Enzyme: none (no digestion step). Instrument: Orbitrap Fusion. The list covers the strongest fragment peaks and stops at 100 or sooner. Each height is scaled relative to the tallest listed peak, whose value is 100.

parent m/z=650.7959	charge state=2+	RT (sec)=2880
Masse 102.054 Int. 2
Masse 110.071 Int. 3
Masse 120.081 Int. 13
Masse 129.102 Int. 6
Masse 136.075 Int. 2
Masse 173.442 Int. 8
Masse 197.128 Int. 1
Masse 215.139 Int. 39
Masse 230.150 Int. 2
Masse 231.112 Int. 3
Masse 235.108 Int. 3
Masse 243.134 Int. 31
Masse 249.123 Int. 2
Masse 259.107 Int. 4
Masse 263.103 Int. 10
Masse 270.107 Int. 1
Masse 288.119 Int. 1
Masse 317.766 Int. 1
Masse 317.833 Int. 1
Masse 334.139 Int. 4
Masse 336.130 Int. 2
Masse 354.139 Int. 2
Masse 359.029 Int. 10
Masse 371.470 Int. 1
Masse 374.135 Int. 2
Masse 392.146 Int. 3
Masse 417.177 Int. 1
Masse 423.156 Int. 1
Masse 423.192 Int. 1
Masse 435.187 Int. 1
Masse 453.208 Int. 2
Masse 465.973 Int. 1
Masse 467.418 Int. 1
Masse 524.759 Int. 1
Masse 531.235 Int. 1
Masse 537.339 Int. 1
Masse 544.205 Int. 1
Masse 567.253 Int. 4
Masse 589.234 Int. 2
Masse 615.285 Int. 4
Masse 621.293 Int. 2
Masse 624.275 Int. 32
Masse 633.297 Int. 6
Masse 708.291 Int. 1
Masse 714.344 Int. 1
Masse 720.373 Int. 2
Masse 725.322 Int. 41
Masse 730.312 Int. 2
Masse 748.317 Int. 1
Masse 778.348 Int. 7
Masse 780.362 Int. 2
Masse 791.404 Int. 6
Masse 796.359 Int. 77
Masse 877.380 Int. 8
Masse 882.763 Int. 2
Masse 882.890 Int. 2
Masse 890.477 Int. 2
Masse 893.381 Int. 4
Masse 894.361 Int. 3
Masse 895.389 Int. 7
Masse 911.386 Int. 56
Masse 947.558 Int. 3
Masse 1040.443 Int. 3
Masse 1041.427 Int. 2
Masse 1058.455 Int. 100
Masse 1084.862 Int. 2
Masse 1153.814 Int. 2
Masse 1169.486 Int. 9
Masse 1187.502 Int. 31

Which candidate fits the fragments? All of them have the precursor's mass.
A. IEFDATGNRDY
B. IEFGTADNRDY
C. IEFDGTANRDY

A
b and y ions with a match: 9 for A, 6 for B and 7 for C.

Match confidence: high, 99%
Marked peaks: 102.05 is immonium E; 120.08 is immonium F; 136.08 is immonium Y; 215.14 is a2; 235.11 is internal FD-CO; 243.13 is b2; 263.10 is internal FD; 270.11 is internal DAT-H2O; 288.12 is internal DAT; 334.14 is internal FDA; 374.14 is internal EFD-H2O; 392.15 is internal EFD; 435.19 is internal FDAT; 453.21 is y3; 567.25 is y4; 624.28 is y5; 708.29 is y6-NH3; 725.32 is y6; 778.35 is y7-H2O; 796.36 is y7; 893.38 is y8-H2O; 894.36 is y8-NH3; 911.39 is y8; 1040.44 is y9-H2O; 1041.43 is y9-NH3; 1058.46 is y9; 1169.49 is y10-H2O; 1187.50 is y10